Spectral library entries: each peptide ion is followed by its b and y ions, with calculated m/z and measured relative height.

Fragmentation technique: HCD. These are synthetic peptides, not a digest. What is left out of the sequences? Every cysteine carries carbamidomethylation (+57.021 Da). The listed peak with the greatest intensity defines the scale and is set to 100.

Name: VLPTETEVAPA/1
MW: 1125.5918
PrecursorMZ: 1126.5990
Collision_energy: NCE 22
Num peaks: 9
187.108 1 y2
540.303 1 b5
587.304 1 y6
641.350 2 b6
770.393 11 b7
869.461 35 b8
914.447 8 y9
940.499 100 b9
1037.551 2 b10

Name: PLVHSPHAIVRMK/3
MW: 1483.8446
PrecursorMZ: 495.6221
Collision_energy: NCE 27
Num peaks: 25
147.113 9 y1
211.144 44 b2
278.153 1 y2
310.213 9 b3
323.707 1 y5^2
359.226 5 y6^2
384.711 31 b7^2
420.230 20 b8^2
427.755 13 y7^2
434.254 3 y3
447.271 6 b4
476.281 14 y8^2
519.797 19 y9^2
533.323 14 y4
534.303 6 b5
588.327 55 y10^2
631.356 3 b6
637.861 100 y11^2
646.407 23 y5
694.403 56 y12^2
717.444 29 y6
768.415 1 b7
854.503 6 y7
951.556 20 y8
1038.588 9 y9

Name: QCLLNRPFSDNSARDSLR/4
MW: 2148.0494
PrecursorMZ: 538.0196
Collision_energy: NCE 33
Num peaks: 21
175.119 14 y1
289.096 5 b2
375.235 8 y3
402.720 1 y7^2
455.557 3 y12^3
459.741 37 y8^2
490.262 5 y4
507.590 11 y13^3
515.265 2 b4
515.269 2 b8^2
545.605 60 y14^3
560.771 9 y10^2
583.299 100 y15^3
620.994 83 y16^3
634.305 7 y11^2
674.338 24 y17^3
682.831 33 y12^2
716.836 1 b12^2
752.354 2 b13^2
804.432 1 y7
830.405 5 b14^2

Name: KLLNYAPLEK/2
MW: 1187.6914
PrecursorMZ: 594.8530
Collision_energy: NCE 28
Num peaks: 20
147.113 29 y1
242.186 17 b2
276.155 18 y2
352.211 4 b6^2
355.270 14 b3
389.239 4 y3
400.737 4 b7^2
469.313 3 b4
474.263 1 y8^2
486.292 66 y4
557.329 28 y5
632.377 9 b5
703.414 32 b6
720.393 26 y6
800.466 1 b7
834.436 54 y7
913.551 29 b8
947.520 100 y8
1042.593 29 b9
1060.604 57 y9